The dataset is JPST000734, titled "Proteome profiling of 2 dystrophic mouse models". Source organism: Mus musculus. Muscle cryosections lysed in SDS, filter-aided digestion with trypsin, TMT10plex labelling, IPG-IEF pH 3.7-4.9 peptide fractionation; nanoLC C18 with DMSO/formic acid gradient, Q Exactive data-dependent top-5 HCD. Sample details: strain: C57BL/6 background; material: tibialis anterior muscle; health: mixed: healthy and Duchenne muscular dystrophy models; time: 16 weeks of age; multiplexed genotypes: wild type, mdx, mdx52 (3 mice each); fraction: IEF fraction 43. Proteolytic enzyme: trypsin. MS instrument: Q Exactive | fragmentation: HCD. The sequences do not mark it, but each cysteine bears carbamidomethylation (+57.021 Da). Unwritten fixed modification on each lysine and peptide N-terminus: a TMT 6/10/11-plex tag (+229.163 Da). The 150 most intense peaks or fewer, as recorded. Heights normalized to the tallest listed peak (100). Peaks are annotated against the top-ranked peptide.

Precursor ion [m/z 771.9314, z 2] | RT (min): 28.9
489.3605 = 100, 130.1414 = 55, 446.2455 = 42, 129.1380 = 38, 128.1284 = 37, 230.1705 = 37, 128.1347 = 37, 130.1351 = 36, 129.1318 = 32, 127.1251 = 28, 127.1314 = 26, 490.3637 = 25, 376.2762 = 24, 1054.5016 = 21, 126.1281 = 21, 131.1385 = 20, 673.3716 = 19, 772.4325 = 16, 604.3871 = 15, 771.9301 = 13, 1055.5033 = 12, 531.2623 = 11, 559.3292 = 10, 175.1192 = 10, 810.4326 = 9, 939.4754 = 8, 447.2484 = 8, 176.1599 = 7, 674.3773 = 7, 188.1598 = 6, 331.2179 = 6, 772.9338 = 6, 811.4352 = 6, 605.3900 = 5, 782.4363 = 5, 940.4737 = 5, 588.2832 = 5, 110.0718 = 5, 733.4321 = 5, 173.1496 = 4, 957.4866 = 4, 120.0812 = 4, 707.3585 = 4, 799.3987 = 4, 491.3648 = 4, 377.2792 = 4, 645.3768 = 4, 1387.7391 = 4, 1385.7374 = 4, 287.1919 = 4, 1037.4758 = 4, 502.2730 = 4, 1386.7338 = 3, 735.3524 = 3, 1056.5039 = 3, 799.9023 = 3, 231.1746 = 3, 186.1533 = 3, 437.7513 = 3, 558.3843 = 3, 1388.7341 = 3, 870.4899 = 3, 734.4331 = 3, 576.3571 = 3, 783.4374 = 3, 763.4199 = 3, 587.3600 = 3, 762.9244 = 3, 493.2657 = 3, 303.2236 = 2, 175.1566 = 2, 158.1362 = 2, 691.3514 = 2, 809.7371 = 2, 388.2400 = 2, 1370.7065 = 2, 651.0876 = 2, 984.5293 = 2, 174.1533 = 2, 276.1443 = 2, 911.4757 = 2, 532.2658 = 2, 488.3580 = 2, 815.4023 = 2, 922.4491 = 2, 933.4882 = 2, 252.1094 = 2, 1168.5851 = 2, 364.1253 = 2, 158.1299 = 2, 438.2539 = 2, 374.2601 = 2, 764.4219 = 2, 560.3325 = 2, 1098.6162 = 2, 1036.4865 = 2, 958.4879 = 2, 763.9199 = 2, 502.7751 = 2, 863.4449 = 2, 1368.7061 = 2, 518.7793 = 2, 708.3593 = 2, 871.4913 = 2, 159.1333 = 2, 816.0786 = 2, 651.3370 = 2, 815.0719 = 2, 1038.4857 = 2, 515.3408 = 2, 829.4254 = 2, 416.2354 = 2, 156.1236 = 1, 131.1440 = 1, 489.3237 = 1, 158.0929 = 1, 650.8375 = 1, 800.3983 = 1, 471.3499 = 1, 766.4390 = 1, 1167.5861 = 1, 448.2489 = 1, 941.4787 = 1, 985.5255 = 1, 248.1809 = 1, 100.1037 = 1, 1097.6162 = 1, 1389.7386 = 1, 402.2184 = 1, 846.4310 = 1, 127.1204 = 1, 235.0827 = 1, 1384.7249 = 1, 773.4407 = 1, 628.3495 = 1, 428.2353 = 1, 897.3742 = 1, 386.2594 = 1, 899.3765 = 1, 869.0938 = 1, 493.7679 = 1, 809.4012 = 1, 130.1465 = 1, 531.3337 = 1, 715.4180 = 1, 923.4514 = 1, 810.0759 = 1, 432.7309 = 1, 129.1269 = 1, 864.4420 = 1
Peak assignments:
mz,ion
376.2762,y1
489.3605,y2
604.3871,y3
733.4321,y4
870.4899,y5
984.5293,y6
1097.6162,y7
331.2179,b1
446.2455,b2
559.3292,b3
673.3716,b4
810.4326,b5
939.4754,b6
1054.5016,b7
1167.5861,b8
471.3499,y2-H2O
587.3600,y3-NH3
715.4180,y4-H2O
428.2353,b2-H2O
922.4491,b6-NH3
1036.4865,b7-H2O
1037.4758,b7-NH3
303.2236,a1
531.3337,a3
645.3768,a4
782.4363,a5
911.4757,a6
762.9244,p-H2O++
771.9301,p++
252.1094,int(NH)
110.0718,imm(H)
230.1705,tag ion
126.1281,reporter
127.1204,reporter
127.1251,reporter
127.1314,reporter
128.1284,reporter
128.1347,reporter
129.1269,reporter
129.1318,reporter
129.1380,reporter
130.1351,reporter
130.1414,reporter
130.1465,reporter
131.1385,reporter
131.1440,reporter
231.1746,tag ion 13C
377.2792,y1 13C
447.2484,b2 13C
448.2489,b2 13C2
490.3637,y2 13C
491.3648,y2 13C2
560.3325,b3 13C
605.3900,y3 13C
674.3773,b4 13C
734.4331,y4 13C
763.4199,p-H2O++ 13C
763.9199,p-H2O++ 13C2
764.4219,p-H2O++ 13C3
772.4325,p++ 13C
772.9338,p++ 13C2
773.4407,p++ 13C3
783.4374,a5 13C
811.4352,b5 13C
871.4913,y5 13C
923.4514,b6-NH3 13C
940.4737,b6 13C
941.4787,b6 13C2
985.5255,y6 13C
1038.4857,b7-NH3 13C
1055.5033,b7 13C
1056.5039,b7 13C2
Matches:
1) TDLNHEN[Deamidated]LK - 99%
Chemical formula: C61[13C]8H113N15[15N]2O22 | Monoisotopic mass: 1541.8455 Da | Explained intensity: 81% | Backbone bonds with an ion: 8 of 8 | Source protein: Creatine kinase M-type (Ckm, P07310) | Position in protein: 108-116 | Order not fixed by the main ion series: none